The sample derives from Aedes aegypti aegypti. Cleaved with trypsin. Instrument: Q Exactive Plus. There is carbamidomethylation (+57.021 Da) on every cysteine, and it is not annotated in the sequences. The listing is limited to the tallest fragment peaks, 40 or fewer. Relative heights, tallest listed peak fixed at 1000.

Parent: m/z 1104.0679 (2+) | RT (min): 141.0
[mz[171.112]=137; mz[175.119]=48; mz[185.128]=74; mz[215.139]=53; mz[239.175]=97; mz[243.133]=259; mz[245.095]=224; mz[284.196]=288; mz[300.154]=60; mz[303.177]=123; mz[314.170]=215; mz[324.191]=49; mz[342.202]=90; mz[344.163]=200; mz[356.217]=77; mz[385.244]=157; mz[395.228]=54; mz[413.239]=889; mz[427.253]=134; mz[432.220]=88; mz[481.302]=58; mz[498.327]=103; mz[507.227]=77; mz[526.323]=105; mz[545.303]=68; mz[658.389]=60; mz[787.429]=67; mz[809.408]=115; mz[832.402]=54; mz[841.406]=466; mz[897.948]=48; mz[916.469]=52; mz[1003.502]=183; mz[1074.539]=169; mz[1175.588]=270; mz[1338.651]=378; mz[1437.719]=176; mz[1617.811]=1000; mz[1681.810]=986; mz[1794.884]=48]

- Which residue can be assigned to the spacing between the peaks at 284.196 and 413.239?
  It works out to 129.043, which fits glutamate (E) (residue mass 129.043).

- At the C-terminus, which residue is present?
  Arginine, written R.

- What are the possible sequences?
  VAIEIPM(ox)VYTASEELLEQR - 99%

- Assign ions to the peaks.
  171.112  b2
175.119  y1
185.128  int(AI)
215.139  int(IE-CO)
243.133  int(IE)
245.095  int(PM(ox))
284.196  b3
303.177  y2
314.170  int(AIE)
344.163  int(PM(ox)V)
356.217  int(IEI)
385.244  a4
395.228  b4-H2O
413.239  b4
427.253  int(AIEI)
432.220  y3
498.327  a5
507.227  int(PM(ox)VY)
526.323  b5
545.303  y4
658.389  y5
787.429  y6
809.408  y14-CH4SO 2+
832.402  y14-H2O 2+
841.406  y14 2+
897.948  y15 2+
916.469  y7
1003.502  y8
1074.539  y9
1175.588  y10
1338.651  y11
1437.719  y12
1617.811  y14-CH4SO
1681.810  y14
1794.884  y15